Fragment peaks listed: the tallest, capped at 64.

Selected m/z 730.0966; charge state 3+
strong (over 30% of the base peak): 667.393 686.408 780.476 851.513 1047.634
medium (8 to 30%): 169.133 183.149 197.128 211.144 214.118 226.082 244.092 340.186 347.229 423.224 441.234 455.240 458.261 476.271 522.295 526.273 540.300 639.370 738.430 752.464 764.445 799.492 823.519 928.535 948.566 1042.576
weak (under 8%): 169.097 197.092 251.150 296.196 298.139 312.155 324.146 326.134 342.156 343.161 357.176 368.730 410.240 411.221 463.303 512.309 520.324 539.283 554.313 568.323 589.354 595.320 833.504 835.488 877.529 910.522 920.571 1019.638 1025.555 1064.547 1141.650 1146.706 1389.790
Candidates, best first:
1. LVIHGFLAPVVNELPIETVK | 99%
Modifications: none | Formula: C104H170N24O27 | Calculated monoisotopic mass: 2187.2667 Da | Precursor error: +0.6 ppm | Share of listed intensity explained: 80% | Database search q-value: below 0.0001 | Taxon: Priestia megaterium | Neutral mass: 2187.268 Da
Identified fragments: [(169.097, "internal-AP"), (169.133, "internal-PV-CO"), (183.149, "internal-LP-CO"), (197.128, "internal-PV"), (211.144, "internal-LP"), (214.118, "internal-VN"), (226.082, "internal-NE-H2O"), (244.092, "internal-NE"), (251.150, "internal-IH"), (296.196, "internal-PVV"), (340.186, "internal-ELP"), (342.156, "internal-HGF"), (343.161, "internal-VNE"), (347.229, "y3"), (357.176, "internal-NEL"), (410.240, "internal-PVVN"), (441.234, "internal-PIET"), (455.240, "internal-IHGF"), (458.261, "y4-H2O"), (463.303, "b4"), (476.271, "y4"), (520.324, "b5"), (539.283, "internal-PVVNE"), (540.300, "internal-PIETV"), (589.354, "y5"), (667.393, "b6"), (686.408, "y6"), (780.476, "b7"), (799.492, "y7"), (823.519, "a8"), (833.504, "b8-H2O"), (851.513, "b8"), (910.522, "y8-H2O"), (920.571, "a9"), (928.535, "y8"), (948.566, "b9"), (1019.638, "a10"), (1025.555, "y9-NH3"), (1042.576, "y9"), (1047.634, "b10"), (1141.650, "y10"), (1146.706, "b11"), (1389.790, "b13")]

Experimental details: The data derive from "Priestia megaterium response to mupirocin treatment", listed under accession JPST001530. Organism(s): Priestia megaterium NBRC 15308 = ATCC 14581. Experimental condition: strain: NBRC 15308 (ATCC 14581). Digestion enzyme: trypsin. Mass spectrometer: Q Exactive.